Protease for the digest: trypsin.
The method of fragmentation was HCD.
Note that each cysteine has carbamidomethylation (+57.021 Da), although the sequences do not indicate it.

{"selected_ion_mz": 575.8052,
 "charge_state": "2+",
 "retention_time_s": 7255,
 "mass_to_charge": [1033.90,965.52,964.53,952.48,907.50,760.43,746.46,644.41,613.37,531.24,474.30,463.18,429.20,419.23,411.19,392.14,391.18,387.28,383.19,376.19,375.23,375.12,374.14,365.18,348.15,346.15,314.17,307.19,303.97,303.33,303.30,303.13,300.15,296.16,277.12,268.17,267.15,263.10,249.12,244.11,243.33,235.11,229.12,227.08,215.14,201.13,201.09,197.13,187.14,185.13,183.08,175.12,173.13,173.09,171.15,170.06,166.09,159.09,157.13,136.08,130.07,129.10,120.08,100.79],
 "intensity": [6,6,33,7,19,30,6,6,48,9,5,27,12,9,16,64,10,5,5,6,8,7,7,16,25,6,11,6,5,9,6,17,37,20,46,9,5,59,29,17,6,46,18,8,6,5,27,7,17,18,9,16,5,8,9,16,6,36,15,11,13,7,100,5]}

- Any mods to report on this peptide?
  None.

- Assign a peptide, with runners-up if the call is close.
  WGFFPELVR, high

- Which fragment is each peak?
  120.08 = F immonium, 159.09 = W immonium, 175.12 = y1, 244.11 = b2, 307.19 = y5++, 387.28 = y3, 391.18 = b3, 613.37 = y5, 760.43 = y6, 907.50 = y7, 964.53 = y8

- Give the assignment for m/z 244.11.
  That's b2 at m/z 244.11, in other words the first 2 residues (WG), charge 1+.

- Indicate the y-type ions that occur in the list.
  y1, y3, y5, y6, y7 and y8.

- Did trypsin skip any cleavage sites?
  It has none.